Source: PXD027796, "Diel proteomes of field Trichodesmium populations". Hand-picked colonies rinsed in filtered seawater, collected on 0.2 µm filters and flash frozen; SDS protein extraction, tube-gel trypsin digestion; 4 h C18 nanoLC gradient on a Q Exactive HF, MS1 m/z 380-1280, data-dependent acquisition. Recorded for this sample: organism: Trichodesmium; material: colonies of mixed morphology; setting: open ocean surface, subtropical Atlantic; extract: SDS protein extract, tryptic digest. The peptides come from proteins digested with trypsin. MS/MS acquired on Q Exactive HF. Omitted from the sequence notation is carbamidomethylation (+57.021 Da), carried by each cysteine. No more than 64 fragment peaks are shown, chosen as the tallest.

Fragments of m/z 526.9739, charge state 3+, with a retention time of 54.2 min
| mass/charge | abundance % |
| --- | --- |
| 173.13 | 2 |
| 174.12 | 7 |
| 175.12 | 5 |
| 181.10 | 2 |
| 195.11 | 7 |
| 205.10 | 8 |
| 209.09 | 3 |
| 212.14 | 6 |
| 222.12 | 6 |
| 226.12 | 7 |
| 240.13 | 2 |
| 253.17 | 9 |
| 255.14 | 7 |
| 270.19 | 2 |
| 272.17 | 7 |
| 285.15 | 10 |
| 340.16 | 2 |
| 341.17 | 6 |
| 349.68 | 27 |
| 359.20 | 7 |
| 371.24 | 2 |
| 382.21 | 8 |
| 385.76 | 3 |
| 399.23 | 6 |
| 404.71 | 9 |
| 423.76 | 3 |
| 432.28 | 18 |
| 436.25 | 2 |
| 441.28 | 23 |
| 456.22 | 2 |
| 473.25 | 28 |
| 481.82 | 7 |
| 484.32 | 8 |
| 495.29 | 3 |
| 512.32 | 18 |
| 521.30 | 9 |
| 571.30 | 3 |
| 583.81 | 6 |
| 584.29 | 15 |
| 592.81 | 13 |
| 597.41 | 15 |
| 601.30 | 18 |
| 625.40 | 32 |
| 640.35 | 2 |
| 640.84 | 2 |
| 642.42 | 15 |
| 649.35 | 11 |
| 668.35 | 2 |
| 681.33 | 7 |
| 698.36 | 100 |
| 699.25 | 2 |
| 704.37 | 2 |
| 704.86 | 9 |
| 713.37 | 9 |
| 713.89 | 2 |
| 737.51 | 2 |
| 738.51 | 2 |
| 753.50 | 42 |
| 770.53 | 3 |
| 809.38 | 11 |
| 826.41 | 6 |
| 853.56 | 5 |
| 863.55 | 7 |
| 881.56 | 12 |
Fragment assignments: y1 175.12 | y2 272.17 | y3 359.20 | y4 473.25 | y5 601.30 | y6 698.36 | y6²⁺ 349.68 | y7 826.41 | b2 270.19 | b3 399.23 | b4 512.32 | b5 625.40 | b6 753.50 | b7 881.56 | b7²⁺ 441.28 | y2-NH3 255.14 | y4-NH3 456.22 | y6-NH3 681.33 | y6-NH3²⁺ 341.17 | y7-NH3 809.38 | y7-H2O²⁺ 404.71 | b2-NH3 253.17 | b3-NH3 382.21 | b4-NH3 495.29 | b7-H2O 863.55 | b7-H2O²⁺ 432.28 | a3 371.24 | a4 484.32 | a5 597.41 | a7 853.56 | precursor-NH3³⁺ 521.30 | int(QP) 226.12 | int(PQN) 340.16
Leading candidate: LREILKQPQNSPR (0.99)
Modifications: none
Precursor error: -0.2 ppm
Intensity explained: 74%
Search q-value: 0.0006
Residues the ladder does not order: L1-R2